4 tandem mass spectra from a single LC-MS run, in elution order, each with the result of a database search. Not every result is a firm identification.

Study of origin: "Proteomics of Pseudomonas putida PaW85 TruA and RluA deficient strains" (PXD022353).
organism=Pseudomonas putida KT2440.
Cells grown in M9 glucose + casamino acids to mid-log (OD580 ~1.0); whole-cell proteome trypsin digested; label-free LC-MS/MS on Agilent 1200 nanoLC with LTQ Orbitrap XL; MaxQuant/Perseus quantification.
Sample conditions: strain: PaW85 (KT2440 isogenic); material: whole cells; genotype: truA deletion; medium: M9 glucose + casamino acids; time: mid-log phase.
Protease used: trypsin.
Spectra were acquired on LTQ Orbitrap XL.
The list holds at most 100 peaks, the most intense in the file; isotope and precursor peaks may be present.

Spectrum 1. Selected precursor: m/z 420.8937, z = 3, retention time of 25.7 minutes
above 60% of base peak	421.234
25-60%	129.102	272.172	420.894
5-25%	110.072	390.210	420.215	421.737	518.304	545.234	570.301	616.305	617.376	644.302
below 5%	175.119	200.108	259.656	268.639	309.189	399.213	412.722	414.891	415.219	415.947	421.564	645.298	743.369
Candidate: ERDGSVVKNTR
Match probability: 0.99
Mods: none
Mass error: +0.8 ppm
Protein match: DNA-directed RNA polymerase subunit beta' (rpoC, Q88QP1)
Peaks accounted for: 175.119 y1, 259.656 y4 2+, 309.189 y5 2+, 390.210 y3, 414.891 p-H2O 3+, 415.219 p-NH3 3+, 420.894 p 3+, 518.304 y4, 545.234 b5, 616.305 a6, 617.376 y5, 644.302 b6, 743.369 b7

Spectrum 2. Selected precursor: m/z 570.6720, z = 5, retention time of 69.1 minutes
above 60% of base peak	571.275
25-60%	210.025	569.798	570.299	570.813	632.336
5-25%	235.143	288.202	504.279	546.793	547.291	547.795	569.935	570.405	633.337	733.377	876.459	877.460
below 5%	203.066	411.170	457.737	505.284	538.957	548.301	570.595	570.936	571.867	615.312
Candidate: SDNATTRAEGNHNKETLNYTQSELR
Match probability: 0.60
Peaks accounted for: 203.066 b2, 288.202 y2, 504.279 y4, 505.284 y4 iso1, 615.312 y5-NH3, 632.336 y5, 633.337 y5 iso1, 733.377 y6

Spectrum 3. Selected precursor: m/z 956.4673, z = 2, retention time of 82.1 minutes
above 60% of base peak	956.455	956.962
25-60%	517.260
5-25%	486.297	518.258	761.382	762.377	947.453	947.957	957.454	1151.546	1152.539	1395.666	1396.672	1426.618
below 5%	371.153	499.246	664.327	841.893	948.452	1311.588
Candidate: KTAGKDYQC[+57.0215]VPFPGTDK
Match probability: 0.90
Mods: carbamidomethylation on C9
Mass error: +0.2 ppm
Protein match: Mannose/glucose ABC transporter, glucose-binding periplasmic protein (gtsA, Q88P38)
Peaks accounted for: 371.153 internal PGTD, 486.297 b5, 499.246 y5-H2O, 517.260 y5, 518.258 y5 iso1, 664.327 y6, 761.382 y7, 841.893 y15 2+, 947.453 p-H2O 2+, 947.957 p-NH3 2+, 948.452 p-NH3 2+ iso1, 1151.546 b10, 1152.539 b10 iso1, 1311.588 y11, 1395.666 b12, 1396.672 b12 iso1, 1426.618 y12

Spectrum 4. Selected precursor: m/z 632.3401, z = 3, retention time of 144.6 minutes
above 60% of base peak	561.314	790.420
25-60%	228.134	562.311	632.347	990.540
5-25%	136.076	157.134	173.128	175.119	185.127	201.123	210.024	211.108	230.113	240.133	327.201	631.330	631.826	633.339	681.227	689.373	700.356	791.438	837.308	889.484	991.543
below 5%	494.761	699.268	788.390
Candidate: VQVAGTYSVTVTQPAAFR
Match probability: 0.90
Mods: none
Mass error: +1.9 ppm
Protein match: AMP nucleosidase (amn, Q88DP5)
Peaks accounted for: 136.076 imm. Y, 173.128 internal VT-CO, 175.119 y1, 201.123 internal VT, 211.108 b2-NH3, 228.134 b2, 230.113 internal TQ, 240.133 internal PAA, 327.201 b3, 561.314 y5, 689.373 y6, 788.390 b8-H2O, 790.420 y7, 889.484 y8, 990.540 y9, 991.543 y9 iso1